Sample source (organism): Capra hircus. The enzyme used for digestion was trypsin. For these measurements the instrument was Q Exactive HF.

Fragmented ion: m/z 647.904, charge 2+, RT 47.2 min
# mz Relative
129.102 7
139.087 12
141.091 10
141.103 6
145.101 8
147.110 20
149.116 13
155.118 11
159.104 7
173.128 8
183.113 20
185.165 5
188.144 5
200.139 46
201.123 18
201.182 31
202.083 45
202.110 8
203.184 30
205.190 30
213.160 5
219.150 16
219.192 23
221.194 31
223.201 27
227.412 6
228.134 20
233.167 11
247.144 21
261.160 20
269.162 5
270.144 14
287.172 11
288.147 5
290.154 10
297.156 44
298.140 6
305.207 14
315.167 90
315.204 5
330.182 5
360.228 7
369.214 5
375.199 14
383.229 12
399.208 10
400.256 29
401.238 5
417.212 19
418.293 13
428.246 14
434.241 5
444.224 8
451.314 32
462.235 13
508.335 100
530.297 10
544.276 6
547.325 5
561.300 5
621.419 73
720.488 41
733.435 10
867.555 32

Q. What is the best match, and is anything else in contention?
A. {"LSNIFVIGK(itraq8)": "99%"}

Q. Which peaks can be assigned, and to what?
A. a2 173.128 | b2-H2O 183.113 | VI-CO internal 185.165 | NI-CO internal 200.139 | b2 201.123 | SN internal 202.083 | VI internal 213.160 | FV-CO internal 219.150 | NI internal 228.134 | FV internal 247.144 | IF internal 261.160 | a3 287.172 | b3-H2O 297.156 | b3-NH3 298.140 | b3 315.167 | IFV internal 360.228 | NIF internal 375.199 | b4 428.246 | y1 451.314 | SNIF internal 462.235 | y2 508.335 | y3 621.419 | y4 720.488 | y5 867.555

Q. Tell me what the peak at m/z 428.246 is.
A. The ion observed at m/z 428.246 is b4. It represents the first 4 residues (LSNI), charge 1+.

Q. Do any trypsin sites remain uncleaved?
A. No.

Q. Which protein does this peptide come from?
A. 40S ribosomal protein S4 (A0A452G221), residues 226 to 234 (shared; other genes: 6).

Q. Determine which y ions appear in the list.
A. y1, y2, y3, y4 and y5.